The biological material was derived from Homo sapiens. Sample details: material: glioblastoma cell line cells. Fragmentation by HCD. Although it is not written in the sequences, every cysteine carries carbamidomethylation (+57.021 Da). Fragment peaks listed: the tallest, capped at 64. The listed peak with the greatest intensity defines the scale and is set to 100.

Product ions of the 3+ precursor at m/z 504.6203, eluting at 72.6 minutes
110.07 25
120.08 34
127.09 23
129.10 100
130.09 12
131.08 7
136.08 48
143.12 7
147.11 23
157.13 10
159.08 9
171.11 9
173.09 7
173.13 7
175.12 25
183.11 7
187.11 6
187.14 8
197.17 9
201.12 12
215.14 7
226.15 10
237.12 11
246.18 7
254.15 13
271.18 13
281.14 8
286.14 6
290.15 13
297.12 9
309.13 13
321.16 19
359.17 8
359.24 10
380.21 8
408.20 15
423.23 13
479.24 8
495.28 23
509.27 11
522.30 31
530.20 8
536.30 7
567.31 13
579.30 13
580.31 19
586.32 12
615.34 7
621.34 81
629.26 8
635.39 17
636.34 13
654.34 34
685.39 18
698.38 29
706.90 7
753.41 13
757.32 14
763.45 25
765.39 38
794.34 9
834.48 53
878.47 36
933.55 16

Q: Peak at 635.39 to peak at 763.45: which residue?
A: That is a gap of 128.06, so it matches glutamine (Q) (residue mass 128.06).

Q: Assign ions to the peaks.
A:
H immonium 110.07
b2-H2O++ 127.09
Y immonium 136.08
y1 175.12
b2-NH3 254.15
b2 271.18
b6++ 290.15
int. GGGH 309.13
y3 359.24
y4 522.30
b6 579.30
y12++ 621.34
y5 635.39
y13++ 685.39
y6 763.45
y7 834.48
y8 933.55

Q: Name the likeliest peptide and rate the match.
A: (carb)-VKGGGHVAQIYAIR, confident, 99%

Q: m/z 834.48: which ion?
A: The signal at m/z 834.48 corresponds to y7, namely the last 7 residues (AQIYAIR), charge 1+.

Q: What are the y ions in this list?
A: y1, y3, y4, y5, y6, y7, y8, y12 and y13.

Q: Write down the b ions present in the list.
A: b2 and b6.